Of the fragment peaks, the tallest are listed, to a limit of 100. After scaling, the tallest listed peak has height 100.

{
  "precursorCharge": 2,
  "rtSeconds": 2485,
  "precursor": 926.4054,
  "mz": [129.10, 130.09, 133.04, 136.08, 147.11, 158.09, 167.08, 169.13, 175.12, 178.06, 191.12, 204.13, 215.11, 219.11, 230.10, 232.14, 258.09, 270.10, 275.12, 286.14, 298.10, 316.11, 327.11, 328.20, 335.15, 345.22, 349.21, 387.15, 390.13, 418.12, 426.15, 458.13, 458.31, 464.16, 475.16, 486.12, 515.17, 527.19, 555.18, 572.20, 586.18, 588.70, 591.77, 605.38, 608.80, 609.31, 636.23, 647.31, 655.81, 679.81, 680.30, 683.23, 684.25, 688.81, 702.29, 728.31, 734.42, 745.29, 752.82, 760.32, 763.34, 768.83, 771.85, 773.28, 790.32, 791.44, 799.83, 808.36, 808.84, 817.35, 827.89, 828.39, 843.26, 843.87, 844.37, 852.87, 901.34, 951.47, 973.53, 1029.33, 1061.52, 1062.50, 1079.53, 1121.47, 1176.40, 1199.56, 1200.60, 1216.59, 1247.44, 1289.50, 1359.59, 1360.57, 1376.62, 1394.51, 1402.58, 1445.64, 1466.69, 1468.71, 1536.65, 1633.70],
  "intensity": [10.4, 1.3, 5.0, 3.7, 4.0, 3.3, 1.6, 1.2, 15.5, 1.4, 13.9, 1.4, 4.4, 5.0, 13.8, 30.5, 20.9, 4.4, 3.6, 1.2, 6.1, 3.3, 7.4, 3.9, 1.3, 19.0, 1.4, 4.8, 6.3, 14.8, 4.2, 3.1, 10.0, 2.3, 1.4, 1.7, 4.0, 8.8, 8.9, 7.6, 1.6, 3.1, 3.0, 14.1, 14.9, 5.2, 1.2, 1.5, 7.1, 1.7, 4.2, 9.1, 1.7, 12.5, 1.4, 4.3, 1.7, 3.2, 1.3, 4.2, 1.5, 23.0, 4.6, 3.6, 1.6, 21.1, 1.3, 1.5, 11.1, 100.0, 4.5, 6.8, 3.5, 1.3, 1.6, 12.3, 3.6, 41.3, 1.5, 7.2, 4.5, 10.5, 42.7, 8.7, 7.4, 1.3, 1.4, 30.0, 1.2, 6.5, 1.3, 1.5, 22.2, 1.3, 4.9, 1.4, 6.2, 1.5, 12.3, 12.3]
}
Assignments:
y1 175.12
y2 232.14
y3 345.22
y4 458.31
y5 605.38
y6 734.42
y7 791.44
y8 951.47
y9 1079.53
y10 1216.59
y10 2+ 608.80
y11 1376.62
y11 2+ 688.81
y12 1536.65
y12 2+ 768.83
y13 1633.70
y13 2+ 817.35
y14 2+ 852.87
b2 219.11
b5 636.23
b6 773.28
b7 901.34
b10 1247.44
b11 1394.51
y1-NH3 158.09
y2-NH3 215.11
y3-NH3 328.20
y9-H2O 1061.52
y9-NH3 1062.50
y10-NH3 1199.56
y11-NH3 1359.59
y11-H2O 2+ 679.81
y11-NH3 2+ 680.30
y12-NH3 2+ 760.32
y13-H2O 2+ 808.36
y13-NH3 2+ 808.84
y14-H2O 2+ 843.87
y14-NH3 2+ 844.37
b12-H2O 2+ 745.29
a2 191.12
internal PC[Carbamidomethyl]-CO 230.10
internal PC[Carbamidomethyl] 258.09
internal C[Carbamidomethyl]H-CO 270.10
internal C[Carbamidomethyl]H 298.10
internal PC[Carbamidomethyl]C[Carbamidomethyl] 418.12
internal C[Carbamidomethyl]HQ 426.15
internal C[Carbamidomethyl]C[Carbamidomethyl]H 458.13
internal QC[Carbamidomethyl]GE 475.16
internal PC[Carbamidomethyl]C[Carbamidomethyl]H 555.18
internal C[Carbamidomethyl]C[Carbamidomethyl]HQ 586.18
internal PC[Carbamidomethyl]C[Carbamidomethyl]HQ 683.23
internal PC[Carbamidomethyl]C[Carbamidomethyl]HQC[Carbamidomethyl] 843.26
imm(C(cam)) 133.04
Suggested sequence: FAPC[Carbamidomethyl]C[Carbamidomethyl]HQC[Carbamidomethyl]GEFIIGR
Confidence in the match: 99%
Lower-ranked matches: nothing close
Elemental formula: C79H118N24O22S3; Error: -2.8 ppm; Bond coverage: 14 of 14; Residues the ladder does not order: none

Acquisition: The sample was taken from Homo sapiens. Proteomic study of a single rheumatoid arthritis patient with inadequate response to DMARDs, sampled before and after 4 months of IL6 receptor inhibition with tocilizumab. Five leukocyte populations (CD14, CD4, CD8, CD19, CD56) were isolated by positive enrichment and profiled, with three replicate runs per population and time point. The sample: clinical group: rheumatoid arthritis; material: CD14+ monocytes; treatment: tocilizumab; time: 4 months; method: LC-MS/MS Q Exactive. Fragmented by HCD.